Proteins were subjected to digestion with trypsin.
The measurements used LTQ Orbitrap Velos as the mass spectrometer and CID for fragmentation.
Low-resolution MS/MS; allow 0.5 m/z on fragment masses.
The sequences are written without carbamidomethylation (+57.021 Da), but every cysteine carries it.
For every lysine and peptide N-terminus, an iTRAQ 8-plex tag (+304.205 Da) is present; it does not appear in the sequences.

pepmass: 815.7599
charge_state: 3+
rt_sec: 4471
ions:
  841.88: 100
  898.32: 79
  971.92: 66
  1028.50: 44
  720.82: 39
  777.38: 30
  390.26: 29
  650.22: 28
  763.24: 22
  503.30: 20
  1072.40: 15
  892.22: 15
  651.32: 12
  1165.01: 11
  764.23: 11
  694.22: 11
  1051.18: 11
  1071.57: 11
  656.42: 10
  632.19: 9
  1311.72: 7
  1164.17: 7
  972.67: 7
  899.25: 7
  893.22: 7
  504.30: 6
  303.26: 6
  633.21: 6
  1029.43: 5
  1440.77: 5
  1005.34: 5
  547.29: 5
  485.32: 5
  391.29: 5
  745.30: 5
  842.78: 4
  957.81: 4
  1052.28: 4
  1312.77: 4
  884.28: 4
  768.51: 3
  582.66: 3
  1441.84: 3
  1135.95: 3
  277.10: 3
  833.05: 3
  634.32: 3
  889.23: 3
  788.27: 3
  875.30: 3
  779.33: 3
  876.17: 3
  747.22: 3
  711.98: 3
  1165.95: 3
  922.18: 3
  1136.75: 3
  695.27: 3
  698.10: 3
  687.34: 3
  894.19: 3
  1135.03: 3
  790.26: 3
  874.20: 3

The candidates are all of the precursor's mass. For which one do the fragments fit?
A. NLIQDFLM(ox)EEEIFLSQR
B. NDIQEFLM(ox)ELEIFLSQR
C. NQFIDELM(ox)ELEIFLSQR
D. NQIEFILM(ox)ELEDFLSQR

NQFIDELM(ox)ELEIFLSQR, listed as C. Matched b and y ions: 8 for A, 13 for B, 17 for C and 9 for D.

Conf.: 0.99
Matched peaks: b11++ at 841.88, b12++ at 898.32, b13++ at 971.92, b14++ at 1028.50, b9++ at 720.82, b10++ at 777.38, y3 at 390.26, y5 at 650.22, y6 at 763.24, y4 or y8++ at 503.30, b15++ at 1072.40, y7 at 892.22, y5 isotope at 651.32, y6 isotope at 764.23, b3 at 694.22, b6 at 1051.18, b8++ at 656.42, y5-H2O or y10-H2O++ at 632.19, y7 isotope at 893.22, b2 at 547.29, y3 isotope at 391.29, y6-H2O at 745.30, b6 isotope at 1052.28, b16++ at 1135.95, y7-NH3 at 875.30, b5 at 922.18, b3 isotope at 695.27, b4-NH3 at 790.26